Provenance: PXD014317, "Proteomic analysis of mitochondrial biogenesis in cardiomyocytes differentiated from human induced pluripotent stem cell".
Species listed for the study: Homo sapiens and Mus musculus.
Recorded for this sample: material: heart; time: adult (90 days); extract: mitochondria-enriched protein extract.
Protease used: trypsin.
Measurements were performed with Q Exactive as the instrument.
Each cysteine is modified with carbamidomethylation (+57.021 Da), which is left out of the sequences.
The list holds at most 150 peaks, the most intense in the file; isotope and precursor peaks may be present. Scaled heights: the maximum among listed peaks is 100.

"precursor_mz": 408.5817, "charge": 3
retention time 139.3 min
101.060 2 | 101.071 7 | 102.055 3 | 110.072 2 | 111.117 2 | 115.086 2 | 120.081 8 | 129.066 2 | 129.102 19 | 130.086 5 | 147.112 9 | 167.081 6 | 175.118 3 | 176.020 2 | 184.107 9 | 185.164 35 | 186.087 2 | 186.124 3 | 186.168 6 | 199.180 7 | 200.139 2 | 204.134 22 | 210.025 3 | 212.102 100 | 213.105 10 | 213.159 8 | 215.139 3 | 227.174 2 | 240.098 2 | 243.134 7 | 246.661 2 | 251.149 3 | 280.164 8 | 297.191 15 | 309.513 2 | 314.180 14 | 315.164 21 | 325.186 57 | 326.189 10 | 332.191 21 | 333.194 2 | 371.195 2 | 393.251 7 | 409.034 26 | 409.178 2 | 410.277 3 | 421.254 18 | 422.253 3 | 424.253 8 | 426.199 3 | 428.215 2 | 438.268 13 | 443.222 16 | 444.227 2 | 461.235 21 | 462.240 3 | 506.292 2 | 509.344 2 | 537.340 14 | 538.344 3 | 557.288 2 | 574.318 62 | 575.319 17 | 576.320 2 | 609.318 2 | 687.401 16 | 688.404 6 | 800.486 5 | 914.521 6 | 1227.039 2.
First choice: IVPNILLEQGK, 99%
Mods: none
Formula: C56H98N14O16
Protein's organism: Mus musculus
Measured neutral mass: 1222.723 Da
Order taken from the database: I1-V2
Fragment annotation: 147.112 [y1], 204.134 [y2], 332.191 [y3], 461.235 [y4], 574.318 [y5], 687.401 [y6], 800.486 [y7], 914.521 [y8], 506.292 [y9++], 213.159 [b2], 424.253 [b4], 537.340 [b5], 129.102 [y1-H2O], 130.086 [y1-NH3], 186.124 [y2-H2O], 314.180 [y3-H2O], 315.164 [y3-NH3], 443.222 [y4-H2O], 557.288 [y5-NH3], 185.164 [a2], 509.344 [a5], 184.107 [internal PN-CO], 186.087 [internal QG], 199.180 [internal IL-CO], 212.102 [internal PN], 215.139 [internal LE-CO], 227.174 [internal IL], 243.134 [internal LE], 325.186 [internal PNI], 371.195 [internal LEQ], 428.215 [internal LEQG], 438.268 [internal PNIL], 101.071 [imm(Q)], 102.055 [imm(E)], 186.168 [a2 isotope], 213.105 [internal PN isotope], 326.189 [internal PNI isotope], 333.194 [y3 isotope], 444.227 [y4-H2O isotope], 462.240 [y4 isotope], 538.344 [b5 isotope], 575.319 [y5 isotope], 576.320 [y5 2nd isotope], 688.404 [y6 isotope]